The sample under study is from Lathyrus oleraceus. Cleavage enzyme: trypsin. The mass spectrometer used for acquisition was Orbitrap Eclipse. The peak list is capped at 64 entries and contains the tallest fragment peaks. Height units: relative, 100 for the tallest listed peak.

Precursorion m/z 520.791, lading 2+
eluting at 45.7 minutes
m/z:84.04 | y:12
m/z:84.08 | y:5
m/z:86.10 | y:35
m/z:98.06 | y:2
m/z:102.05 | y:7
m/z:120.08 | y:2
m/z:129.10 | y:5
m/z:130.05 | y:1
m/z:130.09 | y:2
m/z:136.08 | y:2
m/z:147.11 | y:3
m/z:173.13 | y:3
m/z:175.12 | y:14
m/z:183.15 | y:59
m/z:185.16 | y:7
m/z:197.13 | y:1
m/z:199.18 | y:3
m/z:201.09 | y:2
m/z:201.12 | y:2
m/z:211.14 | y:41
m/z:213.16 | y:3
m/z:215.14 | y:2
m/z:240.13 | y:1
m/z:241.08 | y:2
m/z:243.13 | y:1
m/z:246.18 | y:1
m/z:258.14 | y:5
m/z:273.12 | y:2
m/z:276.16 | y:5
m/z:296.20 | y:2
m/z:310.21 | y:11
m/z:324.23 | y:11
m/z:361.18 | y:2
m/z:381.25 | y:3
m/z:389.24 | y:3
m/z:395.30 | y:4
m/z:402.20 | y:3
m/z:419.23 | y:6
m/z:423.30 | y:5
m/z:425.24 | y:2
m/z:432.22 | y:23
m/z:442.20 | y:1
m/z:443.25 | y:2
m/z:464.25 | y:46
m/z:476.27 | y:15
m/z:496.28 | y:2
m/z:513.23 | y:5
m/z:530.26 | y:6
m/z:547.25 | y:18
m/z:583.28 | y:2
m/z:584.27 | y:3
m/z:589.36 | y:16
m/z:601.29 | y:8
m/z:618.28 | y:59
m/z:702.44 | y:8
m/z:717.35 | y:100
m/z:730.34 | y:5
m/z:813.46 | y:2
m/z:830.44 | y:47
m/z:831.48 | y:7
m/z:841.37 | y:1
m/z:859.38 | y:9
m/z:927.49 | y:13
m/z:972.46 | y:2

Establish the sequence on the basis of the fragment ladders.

The neutral mass of the precursor (m/z 520.791, 2+) is 1039.567 Da.

The y ladder begins at 19.018 (water plus a proton) and is read from the C-terminus:
y1 175.12: +156.10 = R
y? 361.18: +186.06 = perhaps W, or A + D, or E + G (order unknown)
y? 432.22: +71.04 = A
y? 547.25: +115.03 = D
y? 618.28: +71.03 = A
y? 717.35: +99.07 = V
y? 830.44: +113.09 = L/I
y? 927.49: +97.05 = P
Between the last y ion and the whole peptide (MH+): 113.08 = L/I

For the b series, read from the N-terminus and start from a proton (1.007):
b2 211.14: +210.13 = perhaps L/I + P (order unknown)
b3 324.23: +113.09 = L/I
b4 423.30: +99.07 = V

What the steps support is LPLVADA[186.06 Da]R; they leave the rest open. Mass does not tell L from I, so L stands for either.

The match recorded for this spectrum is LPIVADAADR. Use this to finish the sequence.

186.06: AD, 186.064 by calculation
Peptide mass: 1039.566 Da (calculated).

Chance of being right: 0.99
Ion assignments:
ion	m/z
immonium L/I	86.10
y(1)	175.12
a(2)	183.15
IV-CO internal	185.16
b(2)	211.14
IV internal	213.16
y(2)-NH3	273.12
PIV internal	310.21
b(3)	324.23
y(3)	361.18
PIVA internal	381.25
a(4)	395.30
b(4)	423.30
y(4)	432.22
y(9)(2+)	464.25
PIVAD internal	496.28
y(5)	547.25
y(6)	618.28
y(7)	717.35
y(8)	830.44
y(9)	927.49
Looks chimeric with: KSDAQAEEIISIEK, 3+, precursor 520.94. Ions: y(1) 147.11, y(2) 276.16, y(3) 389.24, b(4) 402.20, y(4) 476.27, b(5) 530.26, y(5) 589.36, b(6) 601.29, y(6) 702.44, b(7) 730.34, y(7) 831.48, b(8) 859.38, b(9) 972.46